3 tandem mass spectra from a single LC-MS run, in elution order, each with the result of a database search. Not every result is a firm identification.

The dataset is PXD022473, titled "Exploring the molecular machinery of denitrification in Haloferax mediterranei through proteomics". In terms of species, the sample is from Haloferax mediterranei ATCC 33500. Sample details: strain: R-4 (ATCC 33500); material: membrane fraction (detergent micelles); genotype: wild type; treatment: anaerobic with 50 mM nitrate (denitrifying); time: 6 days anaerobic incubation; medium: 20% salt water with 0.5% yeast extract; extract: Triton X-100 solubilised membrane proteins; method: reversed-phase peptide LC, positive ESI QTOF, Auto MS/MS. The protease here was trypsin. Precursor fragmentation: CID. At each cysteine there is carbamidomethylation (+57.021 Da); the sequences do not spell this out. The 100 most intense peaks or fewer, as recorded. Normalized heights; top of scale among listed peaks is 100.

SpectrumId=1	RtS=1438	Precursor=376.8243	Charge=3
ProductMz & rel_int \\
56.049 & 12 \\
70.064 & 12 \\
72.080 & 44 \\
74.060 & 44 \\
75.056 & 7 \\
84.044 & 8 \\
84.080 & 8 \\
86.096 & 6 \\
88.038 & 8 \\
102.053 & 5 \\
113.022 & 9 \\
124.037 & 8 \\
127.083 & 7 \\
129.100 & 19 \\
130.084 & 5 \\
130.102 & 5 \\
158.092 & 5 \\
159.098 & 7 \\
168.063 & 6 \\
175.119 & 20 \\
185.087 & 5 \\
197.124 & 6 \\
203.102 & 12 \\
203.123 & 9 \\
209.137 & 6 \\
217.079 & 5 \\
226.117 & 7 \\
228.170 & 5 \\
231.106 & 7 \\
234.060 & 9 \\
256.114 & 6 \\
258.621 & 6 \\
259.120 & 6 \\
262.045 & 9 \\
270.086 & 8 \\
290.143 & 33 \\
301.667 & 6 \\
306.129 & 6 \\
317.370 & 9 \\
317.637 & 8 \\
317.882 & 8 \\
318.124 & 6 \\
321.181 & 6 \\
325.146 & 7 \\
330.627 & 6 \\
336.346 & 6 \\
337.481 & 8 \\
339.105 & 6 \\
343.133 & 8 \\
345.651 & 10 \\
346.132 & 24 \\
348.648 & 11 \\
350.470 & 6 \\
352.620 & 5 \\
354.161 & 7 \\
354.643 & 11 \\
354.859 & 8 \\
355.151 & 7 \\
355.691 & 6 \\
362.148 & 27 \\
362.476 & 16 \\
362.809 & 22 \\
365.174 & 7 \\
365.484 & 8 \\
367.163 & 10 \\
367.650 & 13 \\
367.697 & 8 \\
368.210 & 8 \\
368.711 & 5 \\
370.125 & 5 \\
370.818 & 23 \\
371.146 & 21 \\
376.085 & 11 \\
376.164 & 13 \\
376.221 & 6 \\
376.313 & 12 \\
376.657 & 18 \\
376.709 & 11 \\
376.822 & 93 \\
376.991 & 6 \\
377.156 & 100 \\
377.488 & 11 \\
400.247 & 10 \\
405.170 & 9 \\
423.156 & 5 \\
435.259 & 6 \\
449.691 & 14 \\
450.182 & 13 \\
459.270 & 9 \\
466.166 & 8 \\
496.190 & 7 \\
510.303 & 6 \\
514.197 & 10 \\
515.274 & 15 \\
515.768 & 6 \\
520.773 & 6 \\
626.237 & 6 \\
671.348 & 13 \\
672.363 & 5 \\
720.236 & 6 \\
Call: TEVNELDDR and a calcium ion in place of two protons (+37.947 Da), position not fixed by the fragments
Probability: 0.40
Ions assigned: V immonium at 72.080, a1 at 74.060, E-H2O immonium at 84.044, L/I immonium at 86.096, D immonium at 88.038, E immonium at 102.053, y1-NH3 at 158.092, y1 at 175.119, a2 at 203.102, y2 at 290.143, y5^2 at 343.133, prec-H2O^3 at 370.818, prec-NH3^3 at 371.146, prec^3 at 376.822, prec^3 M+1 at 377.156, prec^3 M+2 at 377.488, y3 at 405.170, y7^2 at 449.691, y8^2 at 514.197

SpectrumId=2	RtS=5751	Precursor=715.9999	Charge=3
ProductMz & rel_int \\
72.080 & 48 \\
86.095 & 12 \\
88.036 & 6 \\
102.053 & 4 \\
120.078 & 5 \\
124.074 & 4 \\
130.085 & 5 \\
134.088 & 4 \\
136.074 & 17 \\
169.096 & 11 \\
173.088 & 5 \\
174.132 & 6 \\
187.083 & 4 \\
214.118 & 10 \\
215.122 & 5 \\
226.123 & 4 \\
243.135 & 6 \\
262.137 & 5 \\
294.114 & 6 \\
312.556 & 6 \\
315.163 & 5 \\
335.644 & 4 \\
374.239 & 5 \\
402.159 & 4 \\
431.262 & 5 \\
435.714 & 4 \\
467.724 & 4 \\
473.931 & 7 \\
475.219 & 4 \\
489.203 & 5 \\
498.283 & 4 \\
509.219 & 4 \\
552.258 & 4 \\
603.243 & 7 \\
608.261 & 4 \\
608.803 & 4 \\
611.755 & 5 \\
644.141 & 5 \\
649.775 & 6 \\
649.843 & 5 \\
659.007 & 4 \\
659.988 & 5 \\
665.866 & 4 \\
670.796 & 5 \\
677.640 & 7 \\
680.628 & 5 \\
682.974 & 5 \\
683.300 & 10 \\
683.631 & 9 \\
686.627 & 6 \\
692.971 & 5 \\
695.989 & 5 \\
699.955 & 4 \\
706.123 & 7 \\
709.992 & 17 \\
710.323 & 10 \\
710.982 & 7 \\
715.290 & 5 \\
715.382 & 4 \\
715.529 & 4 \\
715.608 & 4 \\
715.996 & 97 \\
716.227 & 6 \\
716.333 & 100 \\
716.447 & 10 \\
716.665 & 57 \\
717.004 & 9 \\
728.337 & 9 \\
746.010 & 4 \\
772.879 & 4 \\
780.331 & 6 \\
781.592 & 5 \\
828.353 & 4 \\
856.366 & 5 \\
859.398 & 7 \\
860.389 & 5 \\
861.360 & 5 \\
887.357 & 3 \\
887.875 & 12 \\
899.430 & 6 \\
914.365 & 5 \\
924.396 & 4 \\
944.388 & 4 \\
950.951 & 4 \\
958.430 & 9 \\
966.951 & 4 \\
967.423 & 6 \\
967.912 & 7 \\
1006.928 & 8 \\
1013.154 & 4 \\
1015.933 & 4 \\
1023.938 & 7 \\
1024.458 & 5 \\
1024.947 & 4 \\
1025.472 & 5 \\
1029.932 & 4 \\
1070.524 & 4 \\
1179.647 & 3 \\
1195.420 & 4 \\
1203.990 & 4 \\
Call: unknown

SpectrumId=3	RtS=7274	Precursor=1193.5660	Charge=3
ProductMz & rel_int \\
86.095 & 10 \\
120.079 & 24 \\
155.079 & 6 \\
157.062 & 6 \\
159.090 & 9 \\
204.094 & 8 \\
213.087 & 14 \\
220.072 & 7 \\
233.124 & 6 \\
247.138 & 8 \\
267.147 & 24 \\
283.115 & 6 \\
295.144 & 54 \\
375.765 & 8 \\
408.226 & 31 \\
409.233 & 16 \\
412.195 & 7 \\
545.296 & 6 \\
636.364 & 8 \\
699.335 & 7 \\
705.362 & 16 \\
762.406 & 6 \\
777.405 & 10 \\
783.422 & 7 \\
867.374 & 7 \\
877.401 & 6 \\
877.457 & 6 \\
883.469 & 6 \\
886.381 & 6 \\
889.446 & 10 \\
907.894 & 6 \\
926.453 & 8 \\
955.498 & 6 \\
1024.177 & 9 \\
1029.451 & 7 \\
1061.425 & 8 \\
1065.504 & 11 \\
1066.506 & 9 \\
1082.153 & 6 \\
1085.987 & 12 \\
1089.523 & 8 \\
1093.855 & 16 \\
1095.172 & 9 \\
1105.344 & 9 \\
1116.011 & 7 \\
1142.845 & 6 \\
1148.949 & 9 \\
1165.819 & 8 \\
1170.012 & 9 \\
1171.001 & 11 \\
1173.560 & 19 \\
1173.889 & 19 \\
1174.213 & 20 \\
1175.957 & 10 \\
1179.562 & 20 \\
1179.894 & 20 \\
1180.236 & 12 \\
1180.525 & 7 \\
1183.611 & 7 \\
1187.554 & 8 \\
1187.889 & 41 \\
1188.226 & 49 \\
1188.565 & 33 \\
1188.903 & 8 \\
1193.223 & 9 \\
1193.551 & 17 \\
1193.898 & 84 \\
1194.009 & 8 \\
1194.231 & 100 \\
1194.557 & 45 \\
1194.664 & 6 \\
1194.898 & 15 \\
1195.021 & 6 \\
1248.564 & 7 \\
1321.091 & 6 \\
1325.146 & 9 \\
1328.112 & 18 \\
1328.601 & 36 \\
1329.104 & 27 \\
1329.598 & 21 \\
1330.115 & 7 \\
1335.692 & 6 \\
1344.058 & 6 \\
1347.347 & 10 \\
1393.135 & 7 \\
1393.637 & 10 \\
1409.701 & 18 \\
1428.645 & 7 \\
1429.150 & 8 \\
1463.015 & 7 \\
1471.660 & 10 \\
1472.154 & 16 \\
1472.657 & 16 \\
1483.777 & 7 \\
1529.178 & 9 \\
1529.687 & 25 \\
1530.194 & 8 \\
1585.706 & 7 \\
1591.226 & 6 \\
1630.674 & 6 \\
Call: FFLLN[Deamidated]SAEPWQDYDWRDDLVGSVYDQLER at M+1
Probability: 0.60
Competing matches: FFLLNSAEPWQDYDWRDDLVGSVYDQ[Deamidated]LER at M+1 (0.05)
Ions assigned for the leading candidate: L/I immonium at 86.095, F immonium at 120.079, W immonium at 159.090, a2 at 267.147, b2 at 295.144, b3 at 408.226, b3 M+1 at 409.233, y6^2 at 412.195, y4 at 545.296, b6-H2O at 705.362, y27^3 at 1095.172, prec-NH3^3 at 1187.554, prec-NH3^3 M+1 at 1187.889, prec-NH3^3 M+2 at 1188.226, prec-NH3^3 M+3 at 1188.565, prec^3 at 1193.223, prec^3 M+1 at 1193.551, y21^2 at 1328.112, b22^2 at 1328.601, b22^2 M+1 at 1329.104, b22^2 M+2 at 1329.598, y24^2 at 1471.660, y24^2 M+1 at 1472.154, y24^2 M+2 at 1472.657, y25^2 at 1529.178, y25^2 M+1 at 1529.687, y25^2 M+2 at 1530.194, y26^2 at 1585.706